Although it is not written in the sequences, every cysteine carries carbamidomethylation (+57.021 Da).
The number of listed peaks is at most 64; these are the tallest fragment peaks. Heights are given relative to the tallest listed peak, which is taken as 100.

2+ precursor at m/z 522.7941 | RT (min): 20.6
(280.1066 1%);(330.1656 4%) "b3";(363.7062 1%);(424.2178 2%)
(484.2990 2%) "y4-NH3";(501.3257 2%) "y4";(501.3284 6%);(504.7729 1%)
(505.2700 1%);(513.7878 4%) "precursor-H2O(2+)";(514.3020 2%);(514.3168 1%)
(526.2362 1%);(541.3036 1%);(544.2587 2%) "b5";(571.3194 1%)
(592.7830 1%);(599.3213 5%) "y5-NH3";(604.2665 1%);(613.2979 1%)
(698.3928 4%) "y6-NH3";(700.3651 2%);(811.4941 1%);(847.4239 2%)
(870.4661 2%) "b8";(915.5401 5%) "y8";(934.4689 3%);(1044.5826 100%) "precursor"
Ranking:
* ESLVDGIRR [99%]
Theoretical neutral mass: 1043.5724 Da
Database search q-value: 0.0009
Species: Brucella abortus
Measured neutral mass: 1043.574 Da

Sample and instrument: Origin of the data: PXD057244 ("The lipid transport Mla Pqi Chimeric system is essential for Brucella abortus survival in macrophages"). The sample was sourced from Brucella abortus. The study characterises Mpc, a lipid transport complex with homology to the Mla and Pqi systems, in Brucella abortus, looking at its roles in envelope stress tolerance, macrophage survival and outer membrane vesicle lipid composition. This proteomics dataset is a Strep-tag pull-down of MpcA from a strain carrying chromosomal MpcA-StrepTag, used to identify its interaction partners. The proteins were cleaved with trypsin. The instrument in this experiment was timsTOF Pro.